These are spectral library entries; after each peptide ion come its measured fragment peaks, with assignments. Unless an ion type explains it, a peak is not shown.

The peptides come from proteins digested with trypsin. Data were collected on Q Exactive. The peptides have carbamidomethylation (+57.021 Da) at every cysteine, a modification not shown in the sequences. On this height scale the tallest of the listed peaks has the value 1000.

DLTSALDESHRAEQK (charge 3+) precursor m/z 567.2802
201.123,1000 (a2)
229.118,166 (b2)
129.103,117 (y1-H2O)
147.113,116 (y1)
242.113,94 (int TSA-H2O)
171.077,83 (int TS-H2O)
258.145,73 (y2-NH3)
1099.511,69 (y9)
855.442,55 (y7)
130.086,47 (y1-NH3)
159.077,45 (int SA)
260.124,44 (int TSA)
984.486,43 (y8)
161.092,39 (int TS-CO)
131.082,39 (int SA-CO)
768.409,37 (y6)
736.360,36 (y13++)
312.156,35 (b3-H2O)
189.087,31 (int TS)
275.171,21 (y2)
685.835,21 (y12++)
330.166,19 (b3)
Posterior probability: 0.99